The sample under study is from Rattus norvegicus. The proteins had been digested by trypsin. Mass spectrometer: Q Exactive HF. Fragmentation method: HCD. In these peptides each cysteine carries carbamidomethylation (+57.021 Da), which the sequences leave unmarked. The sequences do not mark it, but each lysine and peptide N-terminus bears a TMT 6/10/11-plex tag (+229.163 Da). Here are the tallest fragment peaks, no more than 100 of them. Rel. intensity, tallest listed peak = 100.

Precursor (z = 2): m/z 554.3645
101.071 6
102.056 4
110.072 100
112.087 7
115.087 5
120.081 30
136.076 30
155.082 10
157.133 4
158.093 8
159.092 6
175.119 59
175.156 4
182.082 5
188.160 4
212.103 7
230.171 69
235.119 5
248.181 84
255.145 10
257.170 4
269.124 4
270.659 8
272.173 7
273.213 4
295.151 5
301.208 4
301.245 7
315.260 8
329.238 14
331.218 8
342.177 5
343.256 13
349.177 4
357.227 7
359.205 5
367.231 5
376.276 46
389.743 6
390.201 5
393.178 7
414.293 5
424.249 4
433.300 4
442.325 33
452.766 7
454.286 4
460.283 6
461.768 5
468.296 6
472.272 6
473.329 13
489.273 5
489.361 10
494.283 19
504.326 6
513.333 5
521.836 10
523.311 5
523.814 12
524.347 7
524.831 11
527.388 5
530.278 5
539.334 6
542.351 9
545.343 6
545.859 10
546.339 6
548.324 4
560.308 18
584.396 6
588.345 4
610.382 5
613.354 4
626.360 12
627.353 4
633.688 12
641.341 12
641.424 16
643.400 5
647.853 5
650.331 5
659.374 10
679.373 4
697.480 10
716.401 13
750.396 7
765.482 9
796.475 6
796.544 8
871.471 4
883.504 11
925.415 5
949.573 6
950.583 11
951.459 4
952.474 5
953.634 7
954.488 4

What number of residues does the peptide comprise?
7 amino acid residues.

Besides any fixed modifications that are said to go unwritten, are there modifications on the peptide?
Nope.

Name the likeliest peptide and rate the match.
IIQLVHR
Estimated probability: 95%

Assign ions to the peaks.
Imm-Q: 101.071
Imm-H: 110.072
Imm-R-NH3: 112.087
y1-NH3: 158.093
y1: 175.119
whole tag: 230.171
y2-NH3: 295.151
a1: 315.260
b1: 343.256
precursor-NH3++: 545.859
b3: 584.396
b4: 697.480
y6: 765.482
b5: 796.544

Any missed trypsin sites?
It has none.